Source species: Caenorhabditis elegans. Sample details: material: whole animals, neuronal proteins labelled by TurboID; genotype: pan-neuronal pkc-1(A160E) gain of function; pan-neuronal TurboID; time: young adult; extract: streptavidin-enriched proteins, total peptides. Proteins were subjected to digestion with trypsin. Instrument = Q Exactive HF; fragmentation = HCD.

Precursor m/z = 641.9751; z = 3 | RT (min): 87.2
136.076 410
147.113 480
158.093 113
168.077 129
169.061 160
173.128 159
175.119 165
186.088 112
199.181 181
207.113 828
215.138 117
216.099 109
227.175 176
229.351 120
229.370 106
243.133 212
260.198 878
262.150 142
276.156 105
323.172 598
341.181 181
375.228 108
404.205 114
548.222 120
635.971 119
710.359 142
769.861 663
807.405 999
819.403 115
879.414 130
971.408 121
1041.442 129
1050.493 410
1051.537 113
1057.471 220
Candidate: QGTVGDNTTDKPGMFDLK - 0.90
Modified residues: none | Formula: C81H130N22O30S | Monoisotopic mass: 1922.9044 Da | Intensity explained: 52% | Backbone bonds with an ion: 8 of 17 | Protein: Acyl-CoA-binding protein homolog 1 (acbp-1, O01805) | Location: 33-50 | Species: Caenorhabditis elegans | Neutral mass: 1922.903 Da
Peak annotations: 147.11: y1; 260.20: y2; 375.23: y3; 710.36: y6; 807.41: y7; 404.21: y7 2+; 769.86: y14 2+; 819.40: y15 2+; 186.09: b2; 168.08: b2-H2O; 169.06: b2-NH3; 971.41: b10-H2O; 158.09: a2; 635.97: parent-H2O 3+; 216.10: int NT; 341.18: int DKP; 548.22: int PGMFD